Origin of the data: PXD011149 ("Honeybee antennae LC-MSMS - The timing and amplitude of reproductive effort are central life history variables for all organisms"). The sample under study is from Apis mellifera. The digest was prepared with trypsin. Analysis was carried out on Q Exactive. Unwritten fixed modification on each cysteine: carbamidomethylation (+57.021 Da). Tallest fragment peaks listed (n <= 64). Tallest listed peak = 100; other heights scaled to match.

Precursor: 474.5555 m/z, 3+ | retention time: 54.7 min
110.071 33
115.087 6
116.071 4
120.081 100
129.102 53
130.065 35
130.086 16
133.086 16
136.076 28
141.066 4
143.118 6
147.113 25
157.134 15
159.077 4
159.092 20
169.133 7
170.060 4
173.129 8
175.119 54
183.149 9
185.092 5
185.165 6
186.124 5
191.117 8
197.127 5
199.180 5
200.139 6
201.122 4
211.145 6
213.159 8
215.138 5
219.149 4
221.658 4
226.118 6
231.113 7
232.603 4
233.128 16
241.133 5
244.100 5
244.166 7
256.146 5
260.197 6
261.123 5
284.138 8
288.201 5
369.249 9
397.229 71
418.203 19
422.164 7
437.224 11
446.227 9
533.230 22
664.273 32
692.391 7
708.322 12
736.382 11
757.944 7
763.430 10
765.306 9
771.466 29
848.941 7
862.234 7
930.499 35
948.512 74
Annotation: 136.076 = imm Y; 159.092 = imm W; 175.119 = y1; 183.149 = a2; 211.145 = b2; 418.203 = y3; 533.230 = y4; 664.273 = y5
Hits:
- LPYPWTMDNER (99%)
Mods: none; Calculated monoisotopic mass: 1420.6445 Da; Error: +0.1 ppm; Protein: Vitellogenin (Vg, Q868N5); Location: 1105-1115; Precursor neutral mass: 1420.645 Da; Stretches of unproven order: L1-P2, Y3-T6, N9-E10